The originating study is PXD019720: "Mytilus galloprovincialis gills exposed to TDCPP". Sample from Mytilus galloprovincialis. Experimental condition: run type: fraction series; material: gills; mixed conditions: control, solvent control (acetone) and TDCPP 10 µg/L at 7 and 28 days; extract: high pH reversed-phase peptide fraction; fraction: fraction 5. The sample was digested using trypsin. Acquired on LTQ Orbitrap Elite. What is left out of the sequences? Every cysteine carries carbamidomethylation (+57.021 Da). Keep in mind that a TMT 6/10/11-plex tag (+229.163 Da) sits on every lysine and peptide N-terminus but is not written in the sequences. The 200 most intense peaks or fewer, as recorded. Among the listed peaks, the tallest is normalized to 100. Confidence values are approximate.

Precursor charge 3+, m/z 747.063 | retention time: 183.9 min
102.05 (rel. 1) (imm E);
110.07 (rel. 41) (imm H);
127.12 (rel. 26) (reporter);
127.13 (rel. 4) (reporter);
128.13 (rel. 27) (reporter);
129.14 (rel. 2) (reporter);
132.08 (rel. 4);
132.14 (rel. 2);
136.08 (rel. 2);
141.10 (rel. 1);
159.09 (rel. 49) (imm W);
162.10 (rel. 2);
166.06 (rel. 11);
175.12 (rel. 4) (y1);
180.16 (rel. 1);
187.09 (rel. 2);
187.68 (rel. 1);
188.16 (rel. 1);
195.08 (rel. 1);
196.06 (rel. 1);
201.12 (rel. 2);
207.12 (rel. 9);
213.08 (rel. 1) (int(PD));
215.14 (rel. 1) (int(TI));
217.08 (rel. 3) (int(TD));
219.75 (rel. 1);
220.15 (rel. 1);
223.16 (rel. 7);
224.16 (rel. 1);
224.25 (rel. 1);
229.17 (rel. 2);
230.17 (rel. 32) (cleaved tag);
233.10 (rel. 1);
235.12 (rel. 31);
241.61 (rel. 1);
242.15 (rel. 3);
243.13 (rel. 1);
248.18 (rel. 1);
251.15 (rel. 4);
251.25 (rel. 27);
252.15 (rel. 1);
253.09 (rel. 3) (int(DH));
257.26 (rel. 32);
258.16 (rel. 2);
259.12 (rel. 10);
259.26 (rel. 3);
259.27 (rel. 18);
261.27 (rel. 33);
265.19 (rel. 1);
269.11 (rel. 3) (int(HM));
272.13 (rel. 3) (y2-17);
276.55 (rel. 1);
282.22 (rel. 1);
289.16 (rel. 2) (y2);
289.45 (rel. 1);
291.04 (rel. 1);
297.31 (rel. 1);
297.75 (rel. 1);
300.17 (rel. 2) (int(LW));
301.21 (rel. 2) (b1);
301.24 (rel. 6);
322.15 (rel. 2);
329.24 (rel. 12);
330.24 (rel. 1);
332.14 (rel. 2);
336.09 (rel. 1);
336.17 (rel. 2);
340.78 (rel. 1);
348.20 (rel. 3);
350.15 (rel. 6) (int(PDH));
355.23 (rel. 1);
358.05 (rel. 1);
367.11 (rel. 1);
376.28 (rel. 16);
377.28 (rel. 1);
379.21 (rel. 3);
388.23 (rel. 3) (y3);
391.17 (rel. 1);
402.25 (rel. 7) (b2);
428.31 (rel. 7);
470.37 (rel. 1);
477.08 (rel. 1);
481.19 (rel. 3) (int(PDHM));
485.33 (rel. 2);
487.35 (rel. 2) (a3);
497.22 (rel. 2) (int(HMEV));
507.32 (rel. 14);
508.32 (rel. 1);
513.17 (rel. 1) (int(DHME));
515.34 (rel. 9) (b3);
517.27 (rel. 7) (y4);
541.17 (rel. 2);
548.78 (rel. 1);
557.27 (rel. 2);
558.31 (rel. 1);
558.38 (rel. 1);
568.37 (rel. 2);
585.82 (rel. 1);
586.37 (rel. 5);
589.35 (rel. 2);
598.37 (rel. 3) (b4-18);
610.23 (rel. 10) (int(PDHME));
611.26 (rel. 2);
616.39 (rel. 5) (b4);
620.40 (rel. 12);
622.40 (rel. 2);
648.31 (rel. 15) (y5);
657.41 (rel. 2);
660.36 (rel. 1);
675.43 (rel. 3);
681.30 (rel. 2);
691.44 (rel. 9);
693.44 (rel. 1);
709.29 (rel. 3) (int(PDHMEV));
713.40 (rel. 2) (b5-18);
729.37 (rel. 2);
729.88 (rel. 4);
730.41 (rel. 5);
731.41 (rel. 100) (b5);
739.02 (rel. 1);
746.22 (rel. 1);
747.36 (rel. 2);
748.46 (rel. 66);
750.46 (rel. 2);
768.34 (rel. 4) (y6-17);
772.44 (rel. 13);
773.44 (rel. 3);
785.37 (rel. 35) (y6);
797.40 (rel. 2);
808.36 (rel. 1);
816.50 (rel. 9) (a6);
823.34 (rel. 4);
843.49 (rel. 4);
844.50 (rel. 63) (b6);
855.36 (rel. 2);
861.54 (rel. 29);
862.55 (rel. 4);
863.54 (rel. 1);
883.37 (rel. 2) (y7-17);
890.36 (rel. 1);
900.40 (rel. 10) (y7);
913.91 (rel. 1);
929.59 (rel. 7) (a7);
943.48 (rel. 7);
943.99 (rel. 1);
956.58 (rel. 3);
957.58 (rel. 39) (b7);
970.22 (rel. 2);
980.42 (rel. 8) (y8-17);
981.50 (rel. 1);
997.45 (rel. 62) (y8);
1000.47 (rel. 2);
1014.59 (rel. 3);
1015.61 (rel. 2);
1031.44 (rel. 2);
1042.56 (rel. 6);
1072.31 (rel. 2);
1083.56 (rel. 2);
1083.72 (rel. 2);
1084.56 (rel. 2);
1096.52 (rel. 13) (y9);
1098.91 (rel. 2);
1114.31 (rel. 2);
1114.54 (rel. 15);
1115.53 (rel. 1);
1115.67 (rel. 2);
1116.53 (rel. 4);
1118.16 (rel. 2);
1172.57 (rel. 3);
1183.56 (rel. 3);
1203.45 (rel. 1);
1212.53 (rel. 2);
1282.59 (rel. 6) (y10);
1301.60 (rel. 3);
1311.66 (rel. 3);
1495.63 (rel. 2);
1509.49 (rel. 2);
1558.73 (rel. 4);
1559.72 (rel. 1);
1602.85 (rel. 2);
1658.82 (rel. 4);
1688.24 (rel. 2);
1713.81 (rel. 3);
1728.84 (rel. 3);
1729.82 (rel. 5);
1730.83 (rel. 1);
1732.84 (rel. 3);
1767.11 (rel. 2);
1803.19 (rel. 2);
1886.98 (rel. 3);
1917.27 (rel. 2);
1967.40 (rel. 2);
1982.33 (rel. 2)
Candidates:
1. ATITDLLWVPDHMEVNR [0.99]
Molecular formula: C97[13C]4H160N25[15N]O29S | Calculated monoisotopic mass: 2238.1670 Da | Matched intensity: 50% | Cleavages seen: 16 of 16 | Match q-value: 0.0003 | Protein: WD repeat-containing protein 63 (MGAL_10B057139, A0A8B6FPZ4) | Protein positions: 553-569 | Species: Mytilus galloprovincialis | Observed mass: 2238.167 Da